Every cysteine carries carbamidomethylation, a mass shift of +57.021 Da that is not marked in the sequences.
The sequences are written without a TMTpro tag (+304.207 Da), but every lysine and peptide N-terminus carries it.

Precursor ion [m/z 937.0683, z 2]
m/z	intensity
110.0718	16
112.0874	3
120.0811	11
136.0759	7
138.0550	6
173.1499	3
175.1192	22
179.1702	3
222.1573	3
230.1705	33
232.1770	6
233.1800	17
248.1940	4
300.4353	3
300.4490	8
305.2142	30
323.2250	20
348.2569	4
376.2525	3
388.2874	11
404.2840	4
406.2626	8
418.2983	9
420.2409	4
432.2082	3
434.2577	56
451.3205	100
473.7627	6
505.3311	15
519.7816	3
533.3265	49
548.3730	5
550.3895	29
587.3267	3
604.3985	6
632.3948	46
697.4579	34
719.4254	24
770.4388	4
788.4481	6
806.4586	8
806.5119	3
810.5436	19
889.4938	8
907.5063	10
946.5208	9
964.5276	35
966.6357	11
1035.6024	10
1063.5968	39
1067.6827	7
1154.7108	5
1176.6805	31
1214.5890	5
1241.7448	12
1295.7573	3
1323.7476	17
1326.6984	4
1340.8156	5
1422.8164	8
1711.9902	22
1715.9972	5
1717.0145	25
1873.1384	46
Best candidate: EVVSSTGVLFVK - 99%
Monoisotopic mass: 1872.1217 Da
Precursor error: +0.2 ppm
Share of listed intensity explained: 72%
Cleavages seen: 11 of 11
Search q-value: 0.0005
Stretches of unproven order: none
Ion assignments:
451.3205 y1
434.2577 b1
533.3265 b2
632.3948 b3
1873.1384 parent
1063.5968 b8
964.5276 b7
697.4579 y3
1176.6805 b9
305.2142 tag ion
550.3895 y2
719.4254 b4
810.5436 y4
1323.7476 b10
505.3311 a2
1241.7448 y9
120.0811 imm F
966.6357 y6
1035.6024 a8
907.5063 b6
946.5208 b7-18
806.4586 b5
889.4938 b6-18
406.2626 a1
1422.8164 b11
1067.6827 y7
788.4481 b5-18
604.3985 a3
1340.8156 y10
1154.7108 y8
1295.7573 a10

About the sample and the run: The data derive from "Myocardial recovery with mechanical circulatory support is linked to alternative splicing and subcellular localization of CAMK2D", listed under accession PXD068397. Sample from Homo sapiens. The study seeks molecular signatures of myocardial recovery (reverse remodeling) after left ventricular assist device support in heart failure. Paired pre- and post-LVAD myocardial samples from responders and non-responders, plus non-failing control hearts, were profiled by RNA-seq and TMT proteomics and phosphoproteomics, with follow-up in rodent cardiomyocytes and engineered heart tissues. Protease used: trypsin. Measurements were performed with Q Exactive HF-X as the instrument. Fragment peaks have been charge-reduced to 1+ wherever their charge could be determined.